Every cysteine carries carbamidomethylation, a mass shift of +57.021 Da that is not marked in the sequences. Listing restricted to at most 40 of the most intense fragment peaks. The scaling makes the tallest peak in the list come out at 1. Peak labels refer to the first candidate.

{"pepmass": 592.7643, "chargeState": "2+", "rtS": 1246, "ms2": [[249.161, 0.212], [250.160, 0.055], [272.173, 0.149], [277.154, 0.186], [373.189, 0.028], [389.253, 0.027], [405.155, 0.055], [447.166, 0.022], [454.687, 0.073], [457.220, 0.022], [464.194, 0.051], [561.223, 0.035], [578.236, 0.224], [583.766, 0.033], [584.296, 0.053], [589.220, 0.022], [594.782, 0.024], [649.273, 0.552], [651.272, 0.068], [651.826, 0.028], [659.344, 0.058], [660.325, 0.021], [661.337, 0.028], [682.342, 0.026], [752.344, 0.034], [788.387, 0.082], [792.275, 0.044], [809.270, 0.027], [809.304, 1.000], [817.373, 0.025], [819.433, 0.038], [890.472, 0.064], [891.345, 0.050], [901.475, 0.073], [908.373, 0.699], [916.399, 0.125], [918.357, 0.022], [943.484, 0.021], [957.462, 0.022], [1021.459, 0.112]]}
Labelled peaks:
ion	m/z
y6	809.30
y7	908.37
y5	649.27
y4	578.24
a2	249.16
b2	277.15
y8	1021.46
y7++	454.69
y6++	405.16
y3	464.19
y7-NH3	891.35
y6-NH3	792.28
internal LVC	373.19
y3-NH3	447.17
Call: YLVCANCER (99%)
PTMs: only the fixed ones
Monoisotopic mass: 1183.5114 Da
Mass error: +2.2 ppm
Matched intensity: 74%
Neutral mass: 1183.514 Da

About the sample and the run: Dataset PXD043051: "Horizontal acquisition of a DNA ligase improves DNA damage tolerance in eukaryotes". Organism: Adineta vaga. Sample conditions: material: whole animal soluble protein extract. Enzymatic digestion was performed using trypsin. Data acquired on timsTOF Pro.